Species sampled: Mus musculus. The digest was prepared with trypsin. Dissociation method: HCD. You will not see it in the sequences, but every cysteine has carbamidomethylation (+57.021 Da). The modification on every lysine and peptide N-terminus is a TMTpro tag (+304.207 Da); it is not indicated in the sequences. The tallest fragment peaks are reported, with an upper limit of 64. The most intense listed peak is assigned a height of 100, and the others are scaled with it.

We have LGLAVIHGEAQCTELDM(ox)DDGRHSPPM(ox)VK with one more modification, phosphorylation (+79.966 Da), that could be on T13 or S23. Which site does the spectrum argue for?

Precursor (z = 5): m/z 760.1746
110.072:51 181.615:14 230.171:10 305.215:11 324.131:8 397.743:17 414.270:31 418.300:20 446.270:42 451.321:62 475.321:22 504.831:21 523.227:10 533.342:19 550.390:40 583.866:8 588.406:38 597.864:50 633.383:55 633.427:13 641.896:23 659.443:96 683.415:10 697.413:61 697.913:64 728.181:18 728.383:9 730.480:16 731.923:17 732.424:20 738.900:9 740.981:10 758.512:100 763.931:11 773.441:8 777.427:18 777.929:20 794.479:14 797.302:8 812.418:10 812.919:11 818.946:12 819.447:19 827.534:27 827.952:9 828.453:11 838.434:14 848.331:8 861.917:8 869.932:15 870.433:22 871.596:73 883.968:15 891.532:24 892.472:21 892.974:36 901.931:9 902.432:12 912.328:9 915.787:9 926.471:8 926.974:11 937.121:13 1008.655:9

Modification at S23 explains b13++ at 827.952 and b14++ at 892.472; modification at T13 does not. LGLAVIHGEAQCTELDM(ox)DDGRHS(ph)PPM(ox)VK, with S23 as the site.

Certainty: 98%
Peak assignments: [(451.321, "y1"), (550.390, "y2"), (794.479, "y4"), (397.743, "y4++"), (891.532, "y5"), (446.270, "y5++"), (418.300, "b1"), (475.321, "b2"), (588.406, "b3"), (659.443, "b4"), (758.512, "b5"), (871.596, "b6"), (1008.655, "b7"), (504.831, "b7++"), (533.342, "b8++"), (597.864, "b9++"), (633.383, "b10++"), (777.427, "b12++"), (827.952, "b13++"), (892.472, "b14++"), (633.427, "y3-CH4SO"), (730.480, "y4-CH4SO"), (827.534, "y5-CH4SO"), (414.270, "y5-CH4SO++"), (901.931, "y13-H3PO4++"), (818.946, "b13-H2O++"), (324.131, "int HGE"), (110.072, "immonium H"), (305.215, "cleaved tag"), (777.929, "b12++ M+1"), (819.447, "b13-H2O++ M+1"), (828.453, "b13++ M+1"), (892.974, "b14++ M+1"), (902.432, "y13-H3PO4++ M+1")]